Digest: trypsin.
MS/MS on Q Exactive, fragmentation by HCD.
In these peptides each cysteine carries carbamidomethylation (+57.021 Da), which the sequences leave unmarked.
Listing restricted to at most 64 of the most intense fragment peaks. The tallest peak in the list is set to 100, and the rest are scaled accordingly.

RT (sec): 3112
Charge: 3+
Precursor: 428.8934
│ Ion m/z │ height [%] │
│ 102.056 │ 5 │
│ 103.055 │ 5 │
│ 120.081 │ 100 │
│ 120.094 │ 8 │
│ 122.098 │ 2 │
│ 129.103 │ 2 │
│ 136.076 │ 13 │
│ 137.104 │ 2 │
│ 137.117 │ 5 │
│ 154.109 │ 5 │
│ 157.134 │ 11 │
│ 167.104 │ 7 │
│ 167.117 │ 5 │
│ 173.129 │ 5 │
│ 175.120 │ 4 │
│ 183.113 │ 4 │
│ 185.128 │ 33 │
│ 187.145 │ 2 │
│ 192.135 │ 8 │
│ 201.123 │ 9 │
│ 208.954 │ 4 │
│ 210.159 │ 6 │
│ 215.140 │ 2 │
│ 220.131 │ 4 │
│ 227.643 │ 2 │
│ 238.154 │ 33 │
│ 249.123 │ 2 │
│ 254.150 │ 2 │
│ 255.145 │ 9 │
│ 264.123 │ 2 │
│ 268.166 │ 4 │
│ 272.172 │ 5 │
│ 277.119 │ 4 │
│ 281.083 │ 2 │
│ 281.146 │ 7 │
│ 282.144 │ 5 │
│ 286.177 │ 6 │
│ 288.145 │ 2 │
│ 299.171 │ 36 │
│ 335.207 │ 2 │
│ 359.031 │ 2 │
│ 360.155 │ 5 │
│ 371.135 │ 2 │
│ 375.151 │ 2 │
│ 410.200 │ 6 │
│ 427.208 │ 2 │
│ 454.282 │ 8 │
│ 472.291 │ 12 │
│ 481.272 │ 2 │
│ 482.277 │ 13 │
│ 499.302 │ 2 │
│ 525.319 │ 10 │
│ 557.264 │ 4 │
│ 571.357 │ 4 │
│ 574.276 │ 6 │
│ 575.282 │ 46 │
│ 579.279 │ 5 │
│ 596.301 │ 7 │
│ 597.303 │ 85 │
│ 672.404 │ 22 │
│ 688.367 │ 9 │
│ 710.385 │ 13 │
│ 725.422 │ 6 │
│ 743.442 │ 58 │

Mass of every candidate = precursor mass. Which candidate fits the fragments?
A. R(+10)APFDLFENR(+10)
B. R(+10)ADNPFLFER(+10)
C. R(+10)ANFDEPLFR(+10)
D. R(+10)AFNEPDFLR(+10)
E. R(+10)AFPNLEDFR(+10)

The answer is A. The number of matched b and y ions is 10 for A, 2 for B, 2 for C, 2 for D and 3 for E.

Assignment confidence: almost certain
Peak identities:
102.06,imm. E
120.08,imm. F
167.12,y1-H2O
185.13,y1
210.16,a2
238.15,b2
249.12,internal FE-CO
277.12,internal FE
282.14,y2-NH3
288.15,y4^2
299.17,y2
335.21,b3
360.16,internal PFD
410.20,y3-H2O
454.28,a4
482.28,b4
575.28,y4
597.30,b5
688.37,y5
710.39,b6